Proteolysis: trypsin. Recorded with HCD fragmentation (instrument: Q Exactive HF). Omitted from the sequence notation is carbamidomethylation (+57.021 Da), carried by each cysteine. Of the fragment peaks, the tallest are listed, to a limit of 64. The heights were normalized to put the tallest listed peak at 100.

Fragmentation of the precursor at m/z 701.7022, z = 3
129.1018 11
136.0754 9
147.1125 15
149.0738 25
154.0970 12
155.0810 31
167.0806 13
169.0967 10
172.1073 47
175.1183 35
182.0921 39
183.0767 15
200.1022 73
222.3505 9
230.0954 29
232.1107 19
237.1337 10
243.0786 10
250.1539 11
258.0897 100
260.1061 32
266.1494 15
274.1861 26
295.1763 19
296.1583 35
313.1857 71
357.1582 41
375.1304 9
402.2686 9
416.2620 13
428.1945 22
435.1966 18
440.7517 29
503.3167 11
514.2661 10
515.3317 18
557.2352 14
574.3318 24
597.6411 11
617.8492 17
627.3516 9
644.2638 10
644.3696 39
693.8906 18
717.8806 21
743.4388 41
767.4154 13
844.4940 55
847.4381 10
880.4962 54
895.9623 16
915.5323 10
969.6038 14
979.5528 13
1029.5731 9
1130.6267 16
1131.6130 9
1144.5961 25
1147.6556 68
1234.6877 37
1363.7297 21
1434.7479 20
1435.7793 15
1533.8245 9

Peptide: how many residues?
A total of 19 residues.

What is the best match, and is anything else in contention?
QALPCVAESPAVHVEVLQR
Certainty: 99%

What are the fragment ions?
175.12 -> y1+, 416.26 -> y3+, 515.33 -> y4+, 644.37 -> y5+, 743.44 -> y6+, 880.50 -> y7+, 440.75 -> y7++, 1147.66 -> y10+, 574.33 -> y10++, 1234.69 -> y11+, 617.85 -> y11++, 1363.73 -> y12+, 717.88 -> y13++, 1533.82 -> y14+, 767.42 -> y14++, 847.44 -> y15++, 895.96 -> y16++, 597.64 -> y16+++, 200.10 -> b2+, 313.19 -> b3+, 627.35 -> y5-NH3+, 1130.63 -> y10-NH3+, 182.09 -> b2-H2O+, 183.08 -> b2-NH3+, 295.18 -> b3-H2O+, 296.16 -> b3-NH3+, 172.11 -> a2+, 169.10 -> internal PA, 230.10 -> internal PC-CO, 232.11 -> internal CV-CO, 237.13 -> internal VH, 258.09 -> internal PC, 260.11 -> internal CV, 357.16 -> internal PCV, 428.19 -> internal PCVA, 557.24 -> internal PCVAE, 644.26 -> internal PCVAES